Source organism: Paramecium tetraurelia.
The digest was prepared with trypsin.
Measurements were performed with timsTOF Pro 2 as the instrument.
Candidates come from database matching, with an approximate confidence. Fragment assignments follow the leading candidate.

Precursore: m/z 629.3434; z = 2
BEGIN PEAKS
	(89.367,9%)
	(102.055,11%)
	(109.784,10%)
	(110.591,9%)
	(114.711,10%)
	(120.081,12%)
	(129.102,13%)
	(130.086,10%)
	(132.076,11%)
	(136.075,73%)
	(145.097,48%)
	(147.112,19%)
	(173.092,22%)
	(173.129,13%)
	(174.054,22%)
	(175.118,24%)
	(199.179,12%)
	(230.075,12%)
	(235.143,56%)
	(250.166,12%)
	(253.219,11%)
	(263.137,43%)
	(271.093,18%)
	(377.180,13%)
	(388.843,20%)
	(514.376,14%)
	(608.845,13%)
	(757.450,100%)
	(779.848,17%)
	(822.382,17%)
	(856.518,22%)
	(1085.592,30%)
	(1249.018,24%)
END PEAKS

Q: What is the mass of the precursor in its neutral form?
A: In daltons, 1256.672, from (m/z − 1.00728) × 2.

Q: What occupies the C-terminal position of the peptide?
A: Arginine, written R.

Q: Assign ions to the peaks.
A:
| m/z | ion |
|---|---|
| 175.118 | y1 +R |
| 514.376 | y4 +III |
| 757.450 | y6 +NE |
| 856.518 | y7 +V |
| 1085.592 | y9 +ND |
| 173.092 | b2 +TA |
| 145.097 | a2 |
| 102.055 | immonium E |

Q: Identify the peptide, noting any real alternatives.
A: TANDVNEIIIR
Estimated confidence: 99%

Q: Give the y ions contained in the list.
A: y1, y4, y6, y7 and y9.

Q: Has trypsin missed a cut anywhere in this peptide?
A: No missed cleavages.

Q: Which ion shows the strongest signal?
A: m/z 757.450: y6, the last 6 residues (NEIIIR), charge 1+.

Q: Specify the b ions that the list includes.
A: b2.